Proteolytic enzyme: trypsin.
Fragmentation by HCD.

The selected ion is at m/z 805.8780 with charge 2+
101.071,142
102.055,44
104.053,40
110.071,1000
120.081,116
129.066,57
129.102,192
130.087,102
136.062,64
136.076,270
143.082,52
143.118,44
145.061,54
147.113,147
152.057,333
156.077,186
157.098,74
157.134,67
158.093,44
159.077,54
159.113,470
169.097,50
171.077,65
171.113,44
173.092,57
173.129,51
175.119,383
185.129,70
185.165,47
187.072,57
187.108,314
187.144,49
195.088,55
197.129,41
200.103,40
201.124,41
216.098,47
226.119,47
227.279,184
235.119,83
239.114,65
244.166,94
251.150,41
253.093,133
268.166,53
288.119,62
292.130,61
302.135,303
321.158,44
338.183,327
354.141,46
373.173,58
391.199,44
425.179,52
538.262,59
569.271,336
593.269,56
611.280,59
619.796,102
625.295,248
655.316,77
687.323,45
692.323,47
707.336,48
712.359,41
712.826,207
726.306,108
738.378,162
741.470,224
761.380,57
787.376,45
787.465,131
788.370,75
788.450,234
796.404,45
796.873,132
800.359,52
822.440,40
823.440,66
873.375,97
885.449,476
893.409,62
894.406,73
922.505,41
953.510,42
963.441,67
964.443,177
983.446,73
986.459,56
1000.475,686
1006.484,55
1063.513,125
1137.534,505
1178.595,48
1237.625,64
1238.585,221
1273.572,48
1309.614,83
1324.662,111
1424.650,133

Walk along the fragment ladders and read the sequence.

Taking the precursor at m/z 805.8780 with its charge of 2+, we get a neutral mass of 1609.741 Da.

Start at 19.018 (water plus a proton) and follow the y series from the C-terminus:
y1 175.119: +156.101 = R
y2 338.183: +163.064 = Y
y4 538.262: +200.079 = perhaps A + E, or C + P (order unknown)
y5 625.295: +87.033 = S
y6 738.378: +113.083 = L/I
y7 885.449: +147.071 = F
y8 1000.475: +115.026 = D
y9 1137.534: +137.059 = H
y10 1238.585: +101.051 = T
y11 1309.614: +71.029 = A
y12 1424.650: +115.036 = D
MH+ minus the last y ion: 186.10 = perhaps W, or S + V (order unknown)

b series read N-terminus first; origin at a proton (1.007):
b2 187.108: +186.101 = perhaps S + V (order unknown)
b3 302.135: +115.027 = D
b4 373.173: +71.038 = A
b6 611.280: +238.107 = perhaps H + T (order unknown)
b7 726.306: +115.026 = D
b8 873.375: +147.069 = F
b9 986.459: +113.084 = L/I
b? 1273.572: +287.113 = perhaps T + W (order unknown)
MH+ less water exceeds the last b ion by 319.17, corresponding to perhaps R + Y (order unknown)

Putting the steps together: {186.101}DATHDFLS{200.079}YR. This is not a full sequence. I and L are not distinguished.

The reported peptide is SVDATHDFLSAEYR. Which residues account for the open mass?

The gap of 186.101 is SV, calculated 186.100.
The gap of 200.079 is AE, calculated 200.080.
Whole peptide: calculated 1609.737 Da, measured 1609.741.

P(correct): 99%
Annotated peaks: y1 (175.12), y2 (338.18), y4 (538.26), y5 (625.30), y6 (738.38), y7 (885.45), y8 (1000.48), y9 (1137.53), y9 2+ (569.27), y10 (1238.59), y10 2+ (619.80), y11 (1309.61), y11 2+ (655.32), y12 (1424.65), y12 2+ (712.83), b2 (187.11), b3 (302.14), b4 (373.17), b6 (611.28), b7 (726.31), b8 (873.38), b9 (986.46), b12 (1273.57), y1-NH3 (158.09), y2-NH3 (321.16), y8-NH3 (983.45), b2-H2O (169.10), b6-H2O (593.27), a2 (159.11), precursor-H2O 2+ (796.87), int SA (159.08), int AT (173.09), int LS-CO (173.13), int DA (187.07), int LS (201.12), int TH (239.11), int HD (253.09), int DAT (288.12), int THD (354.14), int DATH (425.18), imm(E) (102.06), imm(H) (110.07), imm(F) (120.08), imm(Y) (136.08)